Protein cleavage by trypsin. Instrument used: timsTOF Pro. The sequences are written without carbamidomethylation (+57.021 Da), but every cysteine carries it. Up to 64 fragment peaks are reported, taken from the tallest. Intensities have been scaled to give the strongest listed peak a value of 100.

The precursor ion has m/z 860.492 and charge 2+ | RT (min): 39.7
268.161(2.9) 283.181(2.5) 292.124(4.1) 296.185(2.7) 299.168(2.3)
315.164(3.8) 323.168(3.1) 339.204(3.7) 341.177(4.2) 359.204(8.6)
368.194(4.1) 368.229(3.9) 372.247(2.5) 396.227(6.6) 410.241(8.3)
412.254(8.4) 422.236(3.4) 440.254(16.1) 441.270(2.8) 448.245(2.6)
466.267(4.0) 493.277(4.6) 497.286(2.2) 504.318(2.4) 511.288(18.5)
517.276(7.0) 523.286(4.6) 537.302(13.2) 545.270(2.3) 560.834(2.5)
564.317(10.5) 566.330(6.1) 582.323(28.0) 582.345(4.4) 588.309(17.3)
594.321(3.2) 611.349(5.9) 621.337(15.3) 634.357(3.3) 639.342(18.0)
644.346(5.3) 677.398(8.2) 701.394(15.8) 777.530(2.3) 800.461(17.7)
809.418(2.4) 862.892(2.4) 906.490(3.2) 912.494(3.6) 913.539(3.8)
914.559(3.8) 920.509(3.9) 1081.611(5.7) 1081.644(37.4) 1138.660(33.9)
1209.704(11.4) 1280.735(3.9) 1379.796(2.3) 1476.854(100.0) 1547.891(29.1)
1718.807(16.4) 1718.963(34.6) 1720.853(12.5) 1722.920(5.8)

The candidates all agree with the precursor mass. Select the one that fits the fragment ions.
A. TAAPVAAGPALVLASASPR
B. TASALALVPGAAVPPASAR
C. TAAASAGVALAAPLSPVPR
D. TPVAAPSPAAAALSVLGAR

Option A.

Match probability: 0.99
Assigned peaks: b4-H2O (323.168) | internal-AAPV (339.204) | b4 (341.177) | y3 (359.204) | internal-PVAAG (396.227) | a5 (412.254) | b5-H2O (422.236) | b5 (440.254) | b6-H2O (493.277) | b6 (511.288) | y5 (517.276) | y12-H2O 2+ (560.834) | b7-H2O (564.317) | b7 (582.323) | y6 (588.309) | a8 (611.349) | b8-H2O (621.337) | b8 (639.342) | y7 (701.394) | y8 (800.461) | y9 (913.539) | b11 (920.509) | y11 (1081.644) | y12 (1138.660) | y13 (1209.704) | y14 (1280.735) | y15 (1379.796) | y16 (1476.854) | y17 (1547.891)